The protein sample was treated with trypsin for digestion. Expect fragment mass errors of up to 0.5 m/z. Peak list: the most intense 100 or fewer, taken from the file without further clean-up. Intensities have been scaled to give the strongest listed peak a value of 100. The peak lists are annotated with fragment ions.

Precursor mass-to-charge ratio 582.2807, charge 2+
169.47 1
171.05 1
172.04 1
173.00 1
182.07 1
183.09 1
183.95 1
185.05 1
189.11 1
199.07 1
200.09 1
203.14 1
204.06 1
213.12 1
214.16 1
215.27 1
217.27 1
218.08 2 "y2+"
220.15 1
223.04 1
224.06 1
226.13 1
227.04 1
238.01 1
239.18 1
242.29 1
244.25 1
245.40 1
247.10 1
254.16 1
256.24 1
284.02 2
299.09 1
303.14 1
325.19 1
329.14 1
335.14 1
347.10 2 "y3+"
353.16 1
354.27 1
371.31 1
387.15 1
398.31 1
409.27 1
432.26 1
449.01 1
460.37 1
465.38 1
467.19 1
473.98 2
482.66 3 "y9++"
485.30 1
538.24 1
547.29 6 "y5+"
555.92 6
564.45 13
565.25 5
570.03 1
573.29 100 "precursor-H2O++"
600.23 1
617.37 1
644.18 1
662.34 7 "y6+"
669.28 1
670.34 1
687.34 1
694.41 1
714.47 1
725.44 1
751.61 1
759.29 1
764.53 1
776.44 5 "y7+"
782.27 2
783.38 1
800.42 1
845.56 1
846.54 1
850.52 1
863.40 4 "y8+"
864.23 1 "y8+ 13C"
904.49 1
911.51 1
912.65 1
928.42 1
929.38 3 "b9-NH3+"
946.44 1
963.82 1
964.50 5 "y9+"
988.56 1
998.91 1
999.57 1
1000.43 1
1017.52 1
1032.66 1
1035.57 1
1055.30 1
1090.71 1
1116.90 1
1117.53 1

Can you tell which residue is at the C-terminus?
K (lysine).

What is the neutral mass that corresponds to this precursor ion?
Evaluating 2 × (m/z − 1.00728) gives 1162.547 Da.

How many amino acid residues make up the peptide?
The peptide is 11 residues long.

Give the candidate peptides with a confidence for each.
1) QATSNDSLEAK [0.99]

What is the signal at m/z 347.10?
Ion: y3+. m/z: 347.10. Corresponds to the last 3 residues (EAK), charge 1+.

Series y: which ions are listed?
y2, y3, y5, y6, y7, y8 and y9.

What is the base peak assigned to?
m/z: 573.29 | Ion: precursor-H2O++ | Description: the whole peptide after loss of water

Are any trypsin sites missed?
No.